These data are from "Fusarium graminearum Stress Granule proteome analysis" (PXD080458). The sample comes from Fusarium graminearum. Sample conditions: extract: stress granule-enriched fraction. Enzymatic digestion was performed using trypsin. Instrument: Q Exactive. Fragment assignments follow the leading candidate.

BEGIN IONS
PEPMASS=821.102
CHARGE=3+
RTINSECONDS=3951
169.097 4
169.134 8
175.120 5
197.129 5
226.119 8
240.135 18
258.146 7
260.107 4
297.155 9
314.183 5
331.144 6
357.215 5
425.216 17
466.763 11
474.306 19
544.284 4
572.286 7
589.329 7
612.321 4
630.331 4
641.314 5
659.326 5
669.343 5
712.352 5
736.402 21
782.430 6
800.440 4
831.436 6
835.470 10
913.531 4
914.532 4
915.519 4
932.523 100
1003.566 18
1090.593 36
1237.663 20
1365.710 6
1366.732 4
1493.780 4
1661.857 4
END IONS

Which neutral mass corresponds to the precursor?
Computed: 2460.284 Da. Method: (m/z − 1.00728) × 3.

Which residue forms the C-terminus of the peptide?
Arginine [R].

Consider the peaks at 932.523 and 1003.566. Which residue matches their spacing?
Difference 71.043, in line with alanine (A) (residue mass 71.037).

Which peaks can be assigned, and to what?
[(169.097, "int. PA"), (169.134, "int. PV-CO"), (175.120, "y1"), (197.129, "int. PV"), (226.119, "int. PAG"), (240.135, "b3-H2O"), (258.146, "b3"), (260.107, "int. VC(cam)"), (297.155, "int. PAGA"), (331.144, "int. C(cam)IG"), (357.215, "b4"), (425.216, "int. PAGAQ"), (466.763, "y8 2+"), (474.306, "y4"), (572.286, "int. PAGAQF"), (589.329, "y5"), (612.321, "b6-H2O"), (630.331, "b6"), (669.343, "b7-H2O"), (736.402, "y6"), (782.430, "b8-H2O"), (800.440, "b8"), (831.436, "y16 2+"), (835.470, "y7"), (932.523, "y8"), (1003.566, "y9"), (1090.593, "y10"), (1237.663, "y11"), (1365.710, "y12"), (1493.780, "y14"), (1661.857, "y16")]

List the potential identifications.
  GTVVC(cam)IGLPAGAQFSAPVFDTVVR [almost certain, 99%]